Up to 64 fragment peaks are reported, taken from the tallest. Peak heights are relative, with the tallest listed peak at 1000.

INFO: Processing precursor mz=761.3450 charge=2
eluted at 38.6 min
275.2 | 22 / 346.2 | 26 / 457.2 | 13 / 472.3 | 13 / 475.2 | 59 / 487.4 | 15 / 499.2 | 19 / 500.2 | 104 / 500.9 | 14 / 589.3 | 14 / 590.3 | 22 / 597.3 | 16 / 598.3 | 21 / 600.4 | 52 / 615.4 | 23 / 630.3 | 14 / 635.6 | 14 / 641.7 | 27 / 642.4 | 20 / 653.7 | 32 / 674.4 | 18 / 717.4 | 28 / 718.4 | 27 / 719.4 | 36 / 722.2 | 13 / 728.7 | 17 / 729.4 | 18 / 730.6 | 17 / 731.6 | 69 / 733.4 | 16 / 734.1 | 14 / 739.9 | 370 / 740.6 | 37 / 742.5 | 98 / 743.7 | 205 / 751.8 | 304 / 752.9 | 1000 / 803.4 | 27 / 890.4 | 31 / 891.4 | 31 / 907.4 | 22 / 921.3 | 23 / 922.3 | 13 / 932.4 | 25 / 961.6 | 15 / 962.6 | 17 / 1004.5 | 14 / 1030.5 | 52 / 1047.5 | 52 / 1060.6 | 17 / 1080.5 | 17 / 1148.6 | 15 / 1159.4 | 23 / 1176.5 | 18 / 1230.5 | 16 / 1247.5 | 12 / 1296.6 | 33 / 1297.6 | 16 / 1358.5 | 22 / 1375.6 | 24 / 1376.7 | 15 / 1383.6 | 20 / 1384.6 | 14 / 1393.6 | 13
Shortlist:
1. [+43.0058]-RGVMQGMEDEAGAK - medium, 75%
2. other - very low, 25%
Observed mass: 1520.675 Da
Marked peaks:
y5 475.2
b9-17 1030.5
b9 1047.5
y7 719.4
y9-17 890.4
b7 803.4
y4 346.2
b8 932.4
b13 1375.6
b10-17 1159.4
b5 615.4
b13-17 1358.5
y3 275.2
y9 907.4
y6 590.3
b5-17 598.3
b10 1176.5
b13 M+1 1376.7

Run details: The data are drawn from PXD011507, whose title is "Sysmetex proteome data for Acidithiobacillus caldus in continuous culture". Derived from Acidithiobacillus caldus. Conditions of this sample: strain: DSM 8584; genome: GCF_000175575.2; setting: axenic continuous culture, 38 °C; medium: Mackintosh basal salt medium with 5 mM potassium tetrathionate, pH 2.0. Protein digestion was performed with trypsin. Acquisition details: instrument LTQ Orbitrap Elite, fragmentation CID. Fragment m/z values are accurate only to about 0.5.